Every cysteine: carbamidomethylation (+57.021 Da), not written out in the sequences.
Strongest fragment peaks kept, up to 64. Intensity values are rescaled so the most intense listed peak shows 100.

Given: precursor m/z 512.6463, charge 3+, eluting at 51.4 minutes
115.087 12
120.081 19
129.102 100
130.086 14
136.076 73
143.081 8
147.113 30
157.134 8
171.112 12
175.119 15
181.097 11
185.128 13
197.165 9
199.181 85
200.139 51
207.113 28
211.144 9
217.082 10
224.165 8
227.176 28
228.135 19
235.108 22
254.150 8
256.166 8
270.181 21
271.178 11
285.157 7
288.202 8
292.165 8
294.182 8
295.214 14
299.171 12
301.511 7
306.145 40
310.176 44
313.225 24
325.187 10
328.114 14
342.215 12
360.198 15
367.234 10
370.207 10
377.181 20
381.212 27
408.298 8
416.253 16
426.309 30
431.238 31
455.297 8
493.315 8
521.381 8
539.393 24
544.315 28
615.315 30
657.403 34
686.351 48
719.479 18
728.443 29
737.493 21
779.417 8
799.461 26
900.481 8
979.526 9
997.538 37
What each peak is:
mz,ion
147.113,y1
310.176,y2
381.212,y3
615.315,y5
686.351,y6
900.481,y8
997.538,y9
227.176,b2
426.309,b4
539.393,b5
737.493,b7
129.102,y1-H2O
130.086,y1-NH3
292.165,y2-H2O
979.526,y9-H2O
408.298,b4-H2O
521.381,b5-H2O
719.479,b7-H2O
199.181,a2
256.166,int. IAA
306.145,int. AAY
313.225,int. LAK
377.181,int. AAYA
136.076,Imm-Y
Possible peptides: {"LLAKLPTIAAYAYK": "high"}
PTMs: none
Formula: C75H122N16O18
Calculated mass: 1534.9123 Da
Precursor error: +3.1 ppm
Intensity explained: 55%
Bonds covered: 10 of 13
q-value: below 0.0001
Protein: Citrate synthase (OGH68_12335, A0ABY6I8L1)
Protein's organism: Streptomyces peucetius
Order not fixed by the main ion series: A3-K4, A10-Y11

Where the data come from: Sample from Streptomyces peucetius subsp. caesius. The proteins had been digested by trypsin. MS instrument: Q Exactive HF | fragmentation: HCD.